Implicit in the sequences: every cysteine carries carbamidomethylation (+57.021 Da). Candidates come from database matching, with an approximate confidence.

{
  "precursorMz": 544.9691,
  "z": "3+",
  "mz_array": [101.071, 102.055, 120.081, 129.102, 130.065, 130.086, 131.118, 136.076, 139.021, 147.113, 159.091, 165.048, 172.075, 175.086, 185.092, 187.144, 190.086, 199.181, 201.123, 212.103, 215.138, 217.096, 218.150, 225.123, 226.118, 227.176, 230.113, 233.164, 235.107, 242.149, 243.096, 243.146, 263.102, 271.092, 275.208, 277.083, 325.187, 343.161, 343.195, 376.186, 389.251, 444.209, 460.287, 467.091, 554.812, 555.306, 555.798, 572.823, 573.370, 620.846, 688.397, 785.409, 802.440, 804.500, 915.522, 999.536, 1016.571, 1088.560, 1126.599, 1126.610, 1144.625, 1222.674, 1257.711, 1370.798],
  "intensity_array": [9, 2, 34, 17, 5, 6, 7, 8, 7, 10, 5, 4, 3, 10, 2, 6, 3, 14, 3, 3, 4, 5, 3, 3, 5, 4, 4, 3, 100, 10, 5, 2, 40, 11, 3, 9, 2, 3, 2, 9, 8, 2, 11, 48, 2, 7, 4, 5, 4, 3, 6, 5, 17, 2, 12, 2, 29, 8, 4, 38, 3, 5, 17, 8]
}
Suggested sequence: DFLLQTLNDLANKK (0.99)
Modifications: none
Source protein: Guanine nucleotide-binding protein-like 3 (gnl3, Q6DRP2)
Taxon: Danio rerio
Observed mass: 1631.885 Da
Order not shown by the fragments: D1-F2
Peak assignments:
mz,ion
147.113,y(1)
275.208,y(2)
389.251,y(3)
460.287,y(4)
573.370,y(5)
688.397,y(6)
802.440,y(7)
915.522,y(8)
1016.571,y(9)
1144.625,y(10)
572.823,y(10)^2
1257.711,y(11)
1370.798,y(12)
263.102,b(2)
376.186,b(3)
129.102,y(1)-H2O
130.086,y(1)-NH3
785.409,y(7)-NH3
999.536,y(9)-NH3
1126.610,y(10)-H2O
620.846,y(11)-NH3^2
235.107,a(2)
187.144,int TL-CO
199.181,int LL-CO
212.103,int QT-H2O
215.138,int TL
227.176,int LL
230.113,int QT
242.149,int LQ
243.146,int NK
325.187,int LQT-H2O
343.161,int LND
343.195,int LQT
444.209,int TLND
101.071,imm(Q)
120.081,imm(F)

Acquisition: Organism: Danio rerio. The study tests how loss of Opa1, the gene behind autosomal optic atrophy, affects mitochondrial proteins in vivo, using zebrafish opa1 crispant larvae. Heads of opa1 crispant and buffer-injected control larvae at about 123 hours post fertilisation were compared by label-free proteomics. Sample conditions: material: larval heads. The protein sample was treated with trypsin for digestion. The instrument in this experiment was Q Exactive. Fragment m/z values are singly charged equivalents where a charge could be assigned, and as recorded otherwise.